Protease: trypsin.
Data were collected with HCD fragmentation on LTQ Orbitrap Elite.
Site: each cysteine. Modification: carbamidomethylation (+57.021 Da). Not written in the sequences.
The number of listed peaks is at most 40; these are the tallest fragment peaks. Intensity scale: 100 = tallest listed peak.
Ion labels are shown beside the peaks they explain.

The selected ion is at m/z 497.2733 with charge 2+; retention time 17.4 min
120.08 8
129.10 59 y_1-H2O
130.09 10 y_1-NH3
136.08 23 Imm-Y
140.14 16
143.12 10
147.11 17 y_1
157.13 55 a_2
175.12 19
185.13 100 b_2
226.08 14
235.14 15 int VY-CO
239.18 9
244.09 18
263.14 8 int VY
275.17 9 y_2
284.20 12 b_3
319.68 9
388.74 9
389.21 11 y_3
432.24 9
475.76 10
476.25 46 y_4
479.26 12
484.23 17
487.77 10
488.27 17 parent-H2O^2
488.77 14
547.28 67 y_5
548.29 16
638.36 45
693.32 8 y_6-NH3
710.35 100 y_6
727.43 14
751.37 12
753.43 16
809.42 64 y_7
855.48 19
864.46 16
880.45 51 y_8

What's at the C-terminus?
Lysine (K)

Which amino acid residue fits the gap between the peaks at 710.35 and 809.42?
The gap equals 99.07 and corresponds to valine (V), which has a residue mass of 99.07.

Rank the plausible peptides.
IAVYASNQK
Certainty: 0.99

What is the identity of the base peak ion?
The identity of the m/z 185.13 peak is b_2: the first 2 residues (IA), charge 1+.

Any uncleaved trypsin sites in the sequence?
It has none.

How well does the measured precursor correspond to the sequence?
Error +3.0 ppm vs. calculated m/z 497.2718.